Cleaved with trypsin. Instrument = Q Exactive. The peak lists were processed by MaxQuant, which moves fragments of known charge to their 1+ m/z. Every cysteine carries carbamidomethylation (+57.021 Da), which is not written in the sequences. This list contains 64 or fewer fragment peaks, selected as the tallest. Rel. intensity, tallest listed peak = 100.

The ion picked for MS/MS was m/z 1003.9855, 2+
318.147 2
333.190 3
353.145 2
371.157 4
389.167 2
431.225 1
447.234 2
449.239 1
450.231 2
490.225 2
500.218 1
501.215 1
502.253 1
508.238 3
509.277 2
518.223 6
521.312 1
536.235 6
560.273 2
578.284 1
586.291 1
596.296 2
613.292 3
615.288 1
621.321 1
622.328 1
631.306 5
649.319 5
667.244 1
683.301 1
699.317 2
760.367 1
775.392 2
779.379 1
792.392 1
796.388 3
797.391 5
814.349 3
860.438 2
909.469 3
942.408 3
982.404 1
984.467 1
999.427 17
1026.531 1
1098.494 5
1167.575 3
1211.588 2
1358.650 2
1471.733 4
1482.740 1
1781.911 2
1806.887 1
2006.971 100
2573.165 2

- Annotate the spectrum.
  m/z 333.190: y2
m/z 371.157: b4-H2O
m/z 389.167: b4
m/z 447.234: y3
m/z 449.239: internal STFL
m/z 500.218: y8^2
m/z 508.238: a5
m/z 509.277: internal TFLF
m/z 518.223: b5-H2O
m/z 521.312: internal FLFL
m/z 536.235: b5
m/z 621.321: a6
m/z 631.306: b6-H2O
m/z 649.319: b6
m/z 699.317: y5
m/z 796.388: b7
m/z 814.349: y6
m/z 860.438: y14^2
m/z 909.469: b8
m/z 942.408: y7
m/z 982.404: y8-NH3
m/z 999.427: y8
m/z 1098.494: y9
m/z 1211.588: y10
m/z 1358.650: y11
m/z 1471.733: y12
m/z 1806.887: y15
m/z 2006.971: parent

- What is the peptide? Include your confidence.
  AESTFLFLVGQDDHNWK
Reliability: firm, 99%
Other possibilities: n/a

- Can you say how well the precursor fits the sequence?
  Calculation gives m/z 1003.9840, hence an error of +1.5 ppm.

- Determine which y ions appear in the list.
  y2, y3, y5, y6, y7, y8, y9, y10, y11, y12, y14 and y15.

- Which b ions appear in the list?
  b4, b5, b6, b7 and b8.